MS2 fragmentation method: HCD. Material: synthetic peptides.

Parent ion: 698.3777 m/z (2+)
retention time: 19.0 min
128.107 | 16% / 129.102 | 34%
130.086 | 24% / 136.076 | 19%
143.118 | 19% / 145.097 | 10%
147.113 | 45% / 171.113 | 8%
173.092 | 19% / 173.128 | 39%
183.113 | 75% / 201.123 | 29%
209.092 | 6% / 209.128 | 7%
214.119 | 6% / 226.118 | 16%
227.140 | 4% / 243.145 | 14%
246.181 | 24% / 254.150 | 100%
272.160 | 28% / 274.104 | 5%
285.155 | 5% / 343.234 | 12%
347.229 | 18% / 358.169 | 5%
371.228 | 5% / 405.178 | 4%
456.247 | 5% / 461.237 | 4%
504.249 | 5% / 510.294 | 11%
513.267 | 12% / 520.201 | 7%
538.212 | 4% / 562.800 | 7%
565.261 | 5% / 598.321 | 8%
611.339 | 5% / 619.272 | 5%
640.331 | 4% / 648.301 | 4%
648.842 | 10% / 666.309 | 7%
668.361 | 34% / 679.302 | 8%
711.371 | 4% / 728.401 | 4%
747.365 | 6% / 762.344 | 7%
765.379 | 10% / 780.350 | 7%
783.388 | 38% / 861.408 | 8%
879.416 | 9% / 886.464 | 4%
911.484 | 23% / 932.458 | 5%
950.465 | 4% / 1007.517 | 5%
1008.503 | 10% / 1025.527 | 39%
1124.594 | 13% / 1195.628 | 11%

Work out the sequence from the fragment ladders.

For precursor m/z 698.3777 and charge 2+: neutral mass 1394.741 Da.

The y ladder begins at 19.018 (water plus a proton) and is read from the C-terminus:
y1 147.113: +128.095 = K
y2 246.181: +99.068 = V
y3 347.229: +101.048 = T
y4 510.294: +163.065 = Y
y5 611.339: +101.045 = T
y6 668.361: +57.022 = G
y7 783.388: +115.027 = D
y8 911.484: +128.096 = K
y9 1025.527: +114.043 = N
y10 1124.594: +99.067 = V
y11 1195.628: +71.034 = A
Gap from the last y ion to MH+: 200.12 = possibly L/I + S, or T + V (order not shown)

The b ions, taken from the N-terminus, build up from a proton (1.007):
b2 201.123: +200.116 = possibly L/I + S, or T + V (order not shown)
b3 272.160: +71.037 = A
b4 371.228: +99.068 = V
b? 728.401: +357.173 = an unassigned stretch
b? 886.464: +158.063 = possibly A + S, or G + T (order not shown)

Sequence with mass gaps: (200.116 Da)AVNKDGTYTVK.

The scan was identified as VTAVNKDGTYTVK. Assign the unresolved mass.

VT accounts for the 200.116 gap (calc. 200.116).
Peptide mass: 1394.741 Da (calculated).

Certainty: 99%
Assignments: 254.150 is b3-H2O+; 183.113 is b2-H2O+; 147.113 is y1+; 1025.527 is y9+; 173.128 is a2+; 783.388 is y7+; 129.102 is y1-H2O+; 668.361 is y6+; 201.123 is b2+; 272.160 is b3+; 246.181 is y2+; 130.086 is y1-NH3+; 911.484 is y8+; 173.092 is int TA; 143.118 is int AV-CO; 136.076 is Y immonium; 347.229 is y3+; 243.145 is int NK; 1124.594 is y10+; 343.234 is a4+; 513.267 is y9++; 510.294 is y4+; 1195.628 is y11+; 1008.503 is y9-NH3+; 145.097 is int TA-CO; 765.379 is y7-H2O+; 648.842 is y12++; 171.113 is int AV; 598.321 is y11++; 562.800 is y10++; 214.119 is int VN; 1007.517 is y9-H2O+; 611.339 is y5+; 371.228 is b4+; 285.155 is int AVN; 456.247 is y8++; 274.104 is int DGT; 886.464 is b9+; 728.401 is b7+; 711.371 is b7-NH3+; 640.331 is y12-NH3++